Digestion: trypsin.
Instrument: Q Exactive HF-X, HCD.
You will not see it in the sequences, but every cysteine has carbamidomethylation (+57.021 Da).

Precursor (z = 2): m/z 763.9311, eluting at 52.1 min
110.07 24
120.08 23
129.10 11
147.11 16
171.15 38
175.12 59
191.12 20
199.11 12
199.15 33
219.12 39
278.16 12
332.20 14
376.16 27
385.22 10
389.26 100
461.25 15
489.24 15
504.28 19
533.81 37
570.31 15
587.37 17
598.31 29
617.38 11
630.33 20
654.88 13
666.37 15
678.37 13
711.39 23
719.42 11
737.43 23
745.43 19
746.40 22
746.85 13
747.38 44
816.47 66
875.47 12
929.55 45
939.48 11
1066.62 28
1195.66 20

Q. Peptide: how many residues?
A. It contains 13 residues.

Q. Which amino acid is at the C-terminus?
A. Arginine (R)

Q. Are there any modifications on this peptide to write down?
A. Modifications to report: none.

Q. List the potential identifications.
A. AFIEHLAQLTVER (prob. 99%)

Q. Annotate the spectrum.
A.
175.12 y1 +R
504.28 y4 +TVE
745.43 y6 +QL
816.47 y7 +A
929.55 y8 +L
1066.62 y9 +H
533.81 y9^2
1195.66 y10 +E
654.88 y11^2 +I
219.12 b2 +AF
332.20 b3 +I
461.25 b4 +E
711.39 b6 +HL
385.22 y3-H2O
191.12 a2
110.07 imm(H)
120.08 imm(F)

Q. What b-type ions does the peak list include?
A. b2, b3, b4 and b6.

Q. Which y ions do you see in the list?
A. y1, y4, y6, y7, y8, y9, y10 and y11.

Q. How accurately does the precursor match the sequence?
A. Using the theoretical m/z of 763.9199, one obtains an error of +14.6 ppm.